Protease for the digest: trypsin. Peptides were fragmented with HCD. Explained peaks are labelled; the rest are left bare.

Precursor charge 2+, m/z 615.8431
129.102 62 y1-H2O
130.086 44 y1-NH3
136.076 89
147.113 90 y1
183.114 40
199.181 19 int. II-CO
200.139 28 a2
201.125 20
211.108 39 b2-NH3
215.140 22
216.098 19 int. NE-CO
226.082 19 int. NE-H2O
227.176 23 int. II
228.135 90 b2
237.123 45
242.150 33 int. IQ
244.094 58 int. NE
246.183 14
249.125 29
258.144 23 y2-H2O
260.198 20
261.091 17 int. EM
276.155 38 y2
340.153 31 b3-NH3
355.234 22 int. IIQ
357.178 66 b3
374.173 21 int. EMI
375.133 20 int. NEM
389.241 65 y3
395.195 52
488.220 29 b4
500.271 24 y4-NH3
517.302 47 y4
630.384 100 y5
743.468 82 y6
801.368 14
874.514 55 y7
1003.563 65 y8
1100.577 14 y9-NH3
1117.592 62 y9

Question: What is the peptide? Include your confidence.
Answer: INEMIIQLEK [confident]

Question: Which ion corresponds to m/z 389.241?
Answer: mz=389.241; ion=y3; description=the last 3 residues (LEK), charge 1+

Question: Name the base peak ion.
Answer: The ion y5 accounts for m/z 630.384: the last 5 residues (IQLEK), charge 1+.